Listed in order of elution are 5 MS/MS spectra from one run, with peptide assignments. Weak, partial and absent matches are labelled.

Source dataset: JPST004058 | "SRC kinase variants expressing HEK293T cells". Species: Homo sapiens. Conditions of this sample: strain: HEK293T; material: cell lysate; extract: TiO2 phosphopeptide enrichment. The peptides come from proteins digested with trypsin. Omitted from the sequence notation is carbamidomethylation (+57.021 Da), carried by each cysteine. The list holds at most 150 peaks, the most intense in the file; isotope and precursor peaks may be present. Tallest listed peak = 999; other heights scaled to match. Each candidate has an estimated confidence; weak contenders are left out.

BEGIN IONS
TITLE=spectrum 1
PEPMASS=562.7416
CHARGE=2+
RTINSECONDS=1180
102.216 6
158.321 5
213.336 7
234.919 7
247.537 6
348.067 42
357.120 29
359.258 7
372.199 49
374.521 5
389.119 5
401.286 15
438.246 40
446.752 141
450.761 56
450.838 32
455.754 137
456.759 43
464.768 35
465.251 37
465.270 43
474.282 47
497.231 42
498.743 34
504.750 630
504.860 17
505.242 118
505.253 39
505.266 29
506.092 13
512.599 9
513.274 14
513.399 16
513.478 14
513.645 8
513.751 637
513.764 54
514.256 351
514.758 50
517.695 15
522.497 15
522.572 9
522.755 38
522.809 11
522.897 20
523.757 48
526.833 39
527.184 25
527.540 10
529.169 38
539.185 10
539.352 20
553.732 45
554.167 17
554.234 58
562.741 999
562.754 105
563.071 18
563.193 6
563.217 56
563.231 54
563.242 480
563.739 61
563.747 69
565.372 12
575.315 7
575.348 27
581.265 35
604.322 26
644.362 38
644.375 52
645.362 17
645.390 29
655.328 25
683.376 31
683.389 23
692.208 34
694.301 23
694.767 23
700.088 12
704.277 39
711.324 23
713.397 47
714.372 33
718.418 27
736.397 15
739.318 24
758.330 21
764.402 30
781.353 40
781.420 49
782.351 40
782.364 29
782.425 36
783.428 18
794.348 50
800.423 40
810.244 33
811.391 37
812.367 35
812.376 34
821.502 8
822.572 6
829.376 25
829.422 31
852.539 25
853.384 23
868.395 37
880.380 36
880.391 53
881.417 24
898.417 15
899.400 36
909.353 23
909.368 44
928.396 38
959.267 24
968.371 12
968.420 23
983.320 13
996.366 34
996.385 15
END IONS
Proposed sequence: KS(ph)SS(ph)SSLLR - 0.55; alternatively KSS(ph)S(ph)SSLLR - 0.20; alternatively KS(ph)S(ph)SSSLLR - 0.05; alternatively KS(ph)SSS(ph)SLLR - 0.05
Localization is not certain.
Organism: Homo sapiens
Labelled peaks under the best match: y3 401.286, y5 575.348, y7 829.376, y8 996.385, y6-H3PO4 644.375, y7-NH3 812.367, y8-H3PO4 898.417, b5-H3PO4 539.185, precursor-H3PO4^2 513.751, precursor-H2O^2 553.732, precursor-NH3^2 554.234, precursor^2 562.741, precursor-H3PO4^2 iso1 514.256, precursor-H3PO4^2 iso2 514.758

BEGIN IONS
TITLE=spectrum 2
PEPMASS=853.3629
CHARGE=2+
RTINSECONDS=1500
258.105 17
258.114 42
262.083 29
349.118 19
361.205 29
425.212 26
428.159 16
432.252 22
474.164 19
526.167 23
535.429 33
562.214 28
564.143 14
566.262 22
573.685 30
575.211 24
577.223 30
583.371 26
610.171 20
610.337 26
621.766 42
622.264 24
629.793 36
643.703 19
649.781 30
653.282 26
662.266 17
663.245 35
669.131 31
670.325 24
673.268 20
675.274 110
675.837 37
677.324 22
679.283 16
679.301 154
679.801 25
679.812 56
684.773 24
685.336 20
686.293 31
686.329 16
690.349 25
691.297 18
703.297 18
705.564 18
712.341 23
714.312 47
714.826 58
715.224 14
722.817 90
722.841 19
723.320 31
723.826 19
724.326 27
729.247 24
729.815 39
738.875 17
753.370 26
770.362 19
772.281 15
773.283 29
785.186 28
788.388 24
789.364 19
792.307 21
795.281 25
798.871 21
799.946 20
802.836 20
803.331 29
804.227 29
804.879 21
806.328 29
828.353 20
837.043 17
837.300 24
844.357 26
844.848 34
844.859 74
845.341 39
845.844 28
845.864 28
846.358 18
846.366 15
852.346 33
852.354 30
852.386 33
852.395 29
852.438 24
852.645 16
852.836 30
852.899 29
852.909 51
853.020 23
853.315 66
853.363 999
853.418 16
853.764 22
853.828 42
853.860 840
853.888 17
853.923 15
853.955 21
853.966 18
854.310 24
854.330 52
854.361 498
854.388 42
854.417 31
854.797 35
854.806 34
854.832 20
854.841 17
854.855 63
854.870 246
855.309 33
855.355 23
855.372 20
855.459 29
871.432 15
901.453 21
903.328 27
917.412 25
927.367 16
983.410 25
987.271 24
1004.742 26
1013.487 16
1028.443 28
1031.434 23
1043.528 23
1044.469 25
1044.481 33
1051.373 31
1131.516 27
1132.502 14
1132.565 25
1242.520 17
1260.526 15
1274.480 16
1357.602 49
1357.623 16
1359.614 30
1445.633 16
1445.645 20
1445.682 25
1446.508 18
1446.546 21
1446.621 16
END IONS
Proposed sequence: TCSPESQQIY(ph)GDIK - 0.99
Precursor mass error: +2.7 ppm
Intensity explained: 31%
Organism: Homo sapiens
Labelled peaks: y4 432.252, y5 675.274, y8 1044.481, y9 1131.516, y9^2 566.262, y10 1260.526, y11 1357.602, y11^2 679.301, y12^2 722.817, y13^2 802.836, b2 262.083, b3 349.118, b5 575.211, b9 1031.434, b10 1274.480, b12 1446.508, y6-H2O 770.362, y10-H2O 1242.520, y10-H2O^2 621.766, y12-NH3^2 714.312, b4-H2O 428.159, b7-H2O 772.281, b7-NH3 773.283, precursor-H2O^2 844.357, precursor-NH3^2 844.848, precursor^2 853.363, CSPE internal 474.164, y10-H2O^2 iso1 622.264, y11^2 iso1 679.801, y12^2 iso1 723.320, y12^2 iso2 723.826, y12^2 iso3 724.326, y13^2 iso1 803.331

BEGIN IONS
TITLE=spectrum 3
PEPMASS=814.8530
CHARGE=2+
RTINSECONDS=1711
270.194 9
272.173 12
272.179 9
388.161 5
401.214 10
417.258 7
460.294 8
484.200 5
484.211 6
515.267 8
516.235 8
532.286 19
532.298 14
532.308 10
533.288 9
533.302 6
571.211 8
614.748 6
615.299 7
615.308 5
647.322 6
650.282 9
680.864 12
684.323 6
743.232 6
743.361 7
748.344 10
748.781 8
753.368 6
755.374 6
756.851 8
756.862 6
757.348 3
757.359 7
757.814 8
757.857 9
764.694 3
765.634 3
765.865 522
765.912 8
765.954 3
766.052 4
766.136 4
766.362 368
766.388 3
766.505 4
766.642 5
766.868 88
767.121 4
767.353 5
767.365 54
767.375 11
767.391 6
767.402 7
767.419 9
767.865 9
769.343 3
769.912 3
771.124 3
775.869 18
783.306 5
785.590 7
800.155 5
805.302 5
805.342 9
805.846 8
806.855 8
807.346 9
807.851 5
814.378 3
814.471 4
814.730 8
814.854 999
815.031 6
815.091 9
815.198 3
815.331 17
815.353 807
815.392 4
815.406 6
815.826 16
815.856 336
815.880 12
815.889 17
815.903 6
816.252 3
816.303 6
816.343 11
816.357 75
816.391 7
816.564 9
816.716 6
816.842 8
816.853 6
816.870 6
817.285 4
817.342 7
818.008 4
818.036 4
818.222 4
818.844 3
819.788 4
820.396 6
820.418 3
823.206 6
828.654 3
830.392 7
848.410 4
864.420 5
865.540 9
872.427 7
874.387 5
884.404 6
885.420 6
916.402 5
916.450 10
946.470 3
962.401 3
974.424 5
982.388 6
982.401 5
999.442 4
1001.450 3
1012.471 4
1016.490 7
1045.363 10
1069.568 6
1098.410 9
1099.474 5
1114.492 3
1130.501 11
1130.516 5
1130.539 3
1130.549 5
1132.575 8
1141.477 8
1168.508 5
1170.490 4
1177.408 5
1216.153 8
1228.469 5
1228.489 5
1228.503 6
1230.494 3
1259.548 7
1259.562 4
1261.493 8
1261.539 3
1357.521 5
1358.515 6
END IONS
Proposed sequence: RLFDDEAS(ph)VDEPR - 0.99
Precursor mass error: +2.2 ppm
Intensity explained: 40%
Organism: Homo sapiens
Labelled peaks: y2 272.173, y3 401.214, y4 516.235, y5 615.299, y8 982.388, b2 270.194, b3 417.258, b4 532.286, b5 647.322, b10 1228.489, b10^2 614.748, b11 1357.521, y6-H3PO4 684.323, y7-H3PO4 755.374, y8-H3PO4 884.404, y9-H3PO4 999.442, y11-H3PO4 1261.539, b4-NH3 515.267, b8-H3PO4 916.402, b10-H3PO4 1130.516, b11-H3PO4 1259.548, precursor-H3PO4^2 765.865, precursor^2 814.854, b4 iso1 533.288, b11 iso1 1358.515

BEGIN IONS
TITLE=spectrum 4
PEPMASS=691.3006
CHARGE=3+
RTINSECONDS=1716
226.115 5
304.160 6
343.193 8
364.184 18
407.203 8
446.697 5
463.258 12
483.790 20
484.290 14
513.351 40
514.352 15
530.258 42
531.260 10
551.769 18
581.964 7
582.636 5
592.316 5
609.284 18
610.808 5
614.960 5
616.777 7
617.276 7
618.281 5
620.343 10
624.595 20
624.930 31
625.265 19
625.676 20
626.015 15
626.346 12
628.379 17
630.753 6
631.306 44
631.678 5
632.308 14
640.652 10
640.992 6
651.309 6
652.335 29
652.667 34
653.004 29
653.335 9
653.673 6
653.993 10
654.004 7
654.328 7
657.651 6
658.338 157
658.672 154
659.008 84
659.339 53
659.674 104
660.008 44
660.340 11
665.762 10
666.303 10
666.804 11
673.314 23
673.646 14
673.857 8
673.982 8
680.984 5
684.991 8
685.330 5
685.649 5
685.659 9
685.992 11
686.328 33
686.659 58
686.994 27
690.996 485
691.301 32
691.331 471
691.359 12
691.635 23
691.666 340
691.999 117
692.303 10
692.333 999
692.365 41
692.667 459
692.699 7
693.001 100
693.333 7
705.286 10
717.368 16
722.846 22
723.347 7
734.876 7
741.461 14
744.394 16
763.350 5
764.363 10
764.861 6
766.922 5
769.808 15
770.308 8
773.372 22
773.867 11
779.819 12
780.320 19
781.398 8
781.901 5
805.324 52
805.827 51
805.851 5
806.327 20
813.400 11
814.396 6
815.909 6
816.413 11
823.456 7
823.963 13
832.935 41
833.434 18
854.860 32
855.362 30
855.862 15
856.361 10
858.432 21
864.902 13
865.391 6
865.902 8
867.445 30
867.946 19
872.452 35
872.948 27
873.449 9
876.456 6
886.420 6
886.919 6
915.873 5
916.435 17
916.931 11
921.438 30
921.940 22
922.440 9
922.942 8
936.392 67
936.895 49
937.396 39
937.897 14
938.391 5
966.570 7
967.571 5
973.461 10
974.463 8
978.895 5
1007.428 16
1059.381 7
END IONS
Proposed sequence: SLYVAEY(ph)HSEPVEDEKP - 0.90
Precursor mass error: -1.1 ppm
Intensity explained: 11%
Organism: Homo sapiens
Labelled peaks: y5 617.276, y7 813.400, y7^2 407.203, y11^2 705.286, y12^2 769.808, y13^2 805.324, y14^2 854.860, y15^2 936.392, y15^3 624.595, b3 364.184, b4 463.258, precursor^3 691.301, y5 iso1 618.281, y15^3 iso1 624.930, y15^3 iso2 625.265, precursor^3 iso1 691.635, y12^2 iso1 770.308, y13^2 iso1 805.827, y13^2 iso2 806.327, y7 iso1 814.396, y14^2 iso1 855.362, y14^2 iso2 855.862, y14^2 iso3 856.361, y15^2 iso1 936.895, y15^2 iso2 937.396, y15^2 iso3 937.897

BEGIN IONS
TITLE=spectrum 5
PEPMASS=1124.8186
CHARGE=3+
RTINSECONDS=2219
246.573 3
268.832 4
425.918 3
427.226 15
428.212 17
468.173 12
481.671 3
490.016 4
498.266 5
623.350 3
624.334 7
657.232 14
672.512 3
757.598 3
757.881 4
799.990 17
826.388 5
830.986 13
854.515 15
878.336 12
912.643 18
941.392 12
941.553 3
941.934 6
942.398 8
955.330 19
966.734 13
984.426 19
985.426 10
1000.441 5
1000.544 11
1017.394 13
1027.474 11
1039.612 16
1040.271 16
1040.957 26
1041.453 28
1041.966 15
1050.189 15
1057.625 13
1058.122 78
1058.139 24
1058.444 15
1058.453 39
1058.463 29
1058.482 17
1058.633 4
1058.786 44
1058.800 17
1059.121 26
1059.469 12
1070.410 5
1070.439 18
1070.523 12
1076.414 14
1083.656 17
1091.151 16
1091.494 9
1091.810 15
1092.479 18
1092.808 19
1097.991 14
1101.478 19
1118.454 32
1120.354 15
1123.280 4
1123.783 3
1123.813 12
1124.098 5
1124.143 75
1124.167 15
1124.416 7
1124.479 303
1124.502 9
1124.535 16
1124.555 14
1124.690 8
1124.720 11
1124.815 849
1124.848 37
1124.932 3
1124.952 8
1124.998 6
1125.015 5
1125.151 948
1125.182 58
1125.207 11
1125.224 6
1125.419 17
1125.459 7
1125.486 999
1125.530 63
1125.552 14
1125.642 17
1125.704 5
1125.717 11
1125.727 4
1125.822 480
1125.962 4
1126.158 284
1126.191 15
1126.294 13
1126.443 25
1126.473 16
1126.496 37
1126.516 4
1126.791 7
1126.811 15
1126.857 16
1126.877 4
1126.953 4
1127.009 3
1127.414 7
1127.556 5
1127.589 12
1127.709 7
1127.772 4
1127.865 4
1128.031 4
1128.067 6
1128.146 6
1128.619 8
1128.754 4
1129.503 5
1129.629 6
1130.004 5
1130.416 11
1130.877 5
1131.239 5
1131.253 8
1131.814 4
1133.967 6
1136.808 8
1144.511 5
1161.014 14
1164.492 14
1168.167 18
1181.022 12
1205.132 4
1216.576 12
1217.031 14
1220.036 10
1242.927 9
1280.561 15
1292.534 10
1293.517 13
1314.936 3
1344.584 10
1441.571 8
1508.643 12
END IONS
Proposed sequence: AEPEAGEEQAGDDRDSGGPVLQFDY(ph)EAVANR - 0.60
Labelled peaks: y8 1017.394, y9 1164.492, y10 1292.534, y21^2 1181.022, y23^2 1280.561, y29^3 1058.122, b9 941.392, b20^2 984.426, b21^2 1040.957, precursor^3 1124.815, b9 iso1 942.398, b21^2 iso1 1041.453, y29^3 iso1 1058.453